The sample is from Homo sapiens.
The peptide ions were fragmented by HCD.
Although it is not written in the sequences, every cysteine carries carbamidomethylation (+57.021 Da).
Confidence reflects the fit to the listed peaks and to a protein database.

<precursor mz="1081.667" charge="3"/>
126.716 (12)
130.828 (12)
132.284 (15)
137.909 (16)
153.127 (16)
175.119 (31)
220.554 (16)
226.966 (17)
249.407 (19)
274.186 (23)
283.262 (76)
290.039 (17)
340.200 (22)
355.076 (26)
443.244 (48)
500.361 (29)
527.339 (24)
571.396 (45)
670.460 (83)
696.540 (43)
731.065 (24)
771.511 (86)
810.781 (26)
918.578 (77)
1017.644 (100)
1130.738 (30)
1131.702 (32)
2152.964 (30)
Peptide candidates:
1) ALQAHVLGGTLTVAVGGVLVAALLVFTVALLVR at M+1 - 0.90
PTMs: none
Chemical formula: C152H261N39O38
Calculated monoisotopic mass: 3240.9690 Da
Matched intensity: 51%
Cleavages seen: 9 of 32
Precursor neutral mass: 3241.979 Da (M+1 peak)
Annotated peaks: 1017.644 y(9), 771.511 y(7), 670.460 y(6), 918.578 y(8), 571.396 y(5), 175.119 y(1), 1130.738 y(10), 500.361 y(4), 274.186 y(2)